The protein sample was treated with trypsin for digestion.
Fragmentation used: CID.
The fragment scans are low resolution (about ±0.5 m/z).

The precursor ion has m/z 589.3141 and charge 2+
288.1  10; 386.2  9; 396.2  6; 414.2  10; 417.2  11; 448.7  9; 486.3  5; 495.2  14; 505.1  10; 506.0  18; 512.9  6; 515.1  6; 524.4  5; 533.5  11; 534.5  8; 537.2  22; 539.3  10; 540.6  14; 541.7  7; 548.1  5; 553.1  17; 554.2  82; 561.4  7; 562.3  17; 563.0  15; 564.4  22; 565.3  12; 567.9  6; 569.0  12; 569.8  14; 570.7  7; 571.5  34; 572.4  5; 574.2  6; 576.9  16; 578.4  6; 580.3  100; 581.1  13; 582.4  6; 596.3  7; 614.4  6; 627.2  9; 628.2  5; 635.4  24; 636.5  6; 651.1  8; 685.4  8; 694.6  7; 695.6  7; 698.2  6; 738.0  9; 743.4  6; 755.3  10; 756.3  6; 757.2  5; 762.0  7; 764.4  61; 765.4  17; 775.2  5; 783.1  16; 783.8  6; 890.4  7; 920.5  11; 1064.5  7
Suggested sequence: IGSGVEAFEIR, secure
Mods: none | Monoisotopic mass: 1176.6139 Da | Measured neutral mass: 1176.614 Da | Order not fixed by the main ion series: I1-S3, G4-V5, I10-R11
Peak annotations: parent-H2O²⁺ (580.3) | y6 (764.4) | y5 (635.4) | y4 (564.4) | y6 M+1 (765.4) | y8 (920.5) | y3 (417.2) | y2 (288.1) | b5 (414.2) | b9 (890.4) | b7-H2O (596.3) | b7 (614.4) | b8-H2O (743.4) | y5 M+1 (636.5)